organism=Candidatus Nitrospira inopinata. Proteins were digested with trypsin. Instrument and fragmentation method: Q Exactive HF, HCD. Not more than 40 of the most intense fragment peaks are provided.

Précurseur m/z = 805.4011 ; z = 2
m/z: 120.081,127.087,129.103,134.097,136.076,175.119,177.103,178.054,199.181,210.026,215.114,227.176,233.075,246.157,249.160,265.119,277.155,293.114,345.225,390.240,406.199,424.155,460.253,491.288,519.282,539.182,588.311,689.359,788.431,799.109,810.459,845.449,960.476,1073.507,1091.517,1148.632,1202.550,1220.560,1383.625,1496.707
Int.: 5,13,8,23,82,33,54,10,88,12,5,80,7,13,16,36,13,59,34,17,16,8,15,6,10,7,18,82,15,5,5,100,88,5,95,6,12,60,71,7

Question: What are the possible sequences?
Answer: ILYEMDGVTQDVAR
Probability: 99%

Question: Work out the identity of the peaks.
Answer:
ion	m/z
y1	175.119
y2	246.157
y3	345.225
y4	460.253
y5	588.311
y6	689.359
y7	788.431
y8	845.449
y9	960.476
y10	1091.517
y11	1220.560
y12	1383.625
y13	1496.707
b2	227.176
b3	390.240
b4	519.282
y10-H2O	1073.507
y11-H2O	1202.550
a2	199.181
a4	491.288
internal-LY-CO	249.160
internal-YE-CO	265.119
internal-LY	277.155
internal-YE	293.114
internal-LYE	406.199
internal-YEM	424.155
internal-YEMD	539.182
imm Y	136.076

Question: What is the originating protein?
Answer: Large ribosomal subunit protein uL16 (rplP, A0A0S4KQR9), residues 102 to 115.